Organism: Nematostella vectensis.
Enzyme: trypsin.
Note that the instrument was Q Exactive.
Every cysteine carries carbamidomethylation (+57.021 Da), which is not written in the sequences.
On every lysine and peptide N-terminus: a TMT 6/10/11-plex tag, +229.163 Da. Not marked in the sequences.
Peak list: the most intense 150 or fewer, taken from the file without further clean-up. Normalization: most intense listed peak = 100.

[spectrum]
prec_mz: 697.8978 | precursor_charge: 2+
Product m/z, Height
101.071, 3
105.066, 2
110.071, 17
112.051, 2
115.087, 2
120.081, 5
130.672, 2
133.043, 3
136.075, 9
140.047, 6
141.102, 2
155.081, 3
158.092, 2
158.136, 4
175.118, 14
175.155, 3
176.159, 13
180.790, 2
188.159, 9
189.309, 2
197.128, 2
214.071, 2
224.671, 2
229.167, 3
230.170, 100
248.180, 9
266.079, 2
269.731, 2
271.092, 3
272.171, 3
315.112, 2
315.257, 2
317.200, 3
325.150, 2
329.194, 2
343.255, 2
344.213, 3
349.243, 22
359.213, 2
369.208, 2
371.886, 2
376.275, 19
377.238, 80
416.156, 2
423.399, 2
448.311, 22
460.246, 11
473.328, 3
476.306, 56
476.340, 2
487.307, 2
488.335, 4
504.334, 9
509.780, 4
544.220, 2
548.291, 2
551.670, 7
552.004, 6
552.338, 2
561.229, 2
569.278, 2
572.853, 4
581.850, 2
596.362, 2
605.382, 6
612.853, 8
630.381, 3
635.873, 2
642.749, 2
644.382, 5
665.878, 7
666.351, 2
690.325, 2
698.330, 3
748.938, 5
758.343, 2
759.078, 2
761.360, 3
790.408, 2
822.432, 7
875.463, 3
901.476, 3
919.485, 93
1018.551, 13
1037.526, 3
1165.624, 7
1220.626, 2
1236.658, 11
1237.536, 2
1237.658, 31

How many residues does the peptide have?
Residues: 8.

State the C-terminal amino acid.
Lysine, written K.

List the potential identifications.
FVPGCTQK
Certainty: 0.99

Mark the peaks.
m/z 101.071: Imm-Q
m/z 120.081: Imm-F
m/z 133.043: Imm-C(cam)
m/z 155.081: internal PG
m/z 197.128: internal VP
m/z 230.170: whole tag
m/z 315.112: internal PGC
m/z 349.243: a1
m/z 376.275: y1
m/z 377.238: b1
m/z 416.156: internal PGCT
m/z 448.311: a2
m/z 460.246: y6^2
m/z 476.306: b2
m/z 487.307: y2-NH3
m/z 504.334: y2
m/z 509.780: y7^2
m/z 544.220: internal PGCTQ
m/z 605.382: y3
m/z 630.381: b4
m/z 790.408: b5
m/z 822.432: y5
m/z 901.476: y6-H2O
m/z 919.485: y6
m/z 1018.551: y7

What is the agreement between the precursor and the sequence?
The calculated value is m/z 697.8970, and the resulting error is +1.2 ppm.

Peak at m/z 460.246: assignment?
At m/z 460.246: y6^2, corresponding to the last 6 residues (PGCTQK), charge 2+.

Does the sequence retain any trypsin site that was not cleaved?
Missed sites: 0.

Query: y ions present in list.
y1, y2, y3, y5, y6 and y7.